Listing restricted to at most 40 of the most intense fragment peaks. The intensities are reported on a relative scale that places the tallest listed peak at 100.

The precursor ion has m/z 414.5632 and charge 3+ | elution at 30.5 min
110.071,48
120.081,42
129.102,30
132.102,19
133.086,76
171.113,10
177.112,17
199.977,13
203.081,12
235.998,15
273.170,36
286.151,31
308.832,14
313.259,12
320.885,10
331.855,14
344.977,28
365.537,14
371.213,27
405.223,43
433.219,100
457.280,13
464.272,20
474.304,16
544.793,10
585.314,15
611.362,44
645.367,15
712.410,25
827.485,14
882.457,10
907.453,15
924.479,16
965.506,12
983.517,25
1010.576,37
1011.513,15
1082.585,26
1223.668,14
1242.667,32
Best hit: REFPTHRSVL
Confidence: 99%
Monoisotopic mass: 1240.6677 Da
Error: +0.1 ppm
Intensity explained: 46%
Bond coverage: 8 of 9
Protein match: Zinc finger and BTB domain-containing protein 7A (ZBTB7A, O95365)
Precursor neutral mass: 1240.668 Da
Marked peaks:
m/z 110.071: imm(H)
m/z 120.081: imm(F)
m/z 132.102: y1
m/z 286.151: b2
m/z 405.223: a3
m/z 433.219: b3
m/z 457.280: y4-NH3
m/z 474.304: y4
m/z 611.362: y5
m/z 712.410: y6
m/z 907.453: b7-NH3
m/z 924.479: b7
m/z 983.517: a8
m/z 1011.513: b8

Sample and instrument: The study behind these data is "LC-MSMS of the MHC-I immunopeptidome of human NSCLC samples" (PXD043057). Species: Homo sapiens. The sample: material: lung tumor tissue; clinical group: non-small cell lung carcinoma; extract: MHC class I immunoprecipitation (W6/32), eluted peptides. Peptides analyzed as is, no protease digest. These spectra were measured on orbitrap.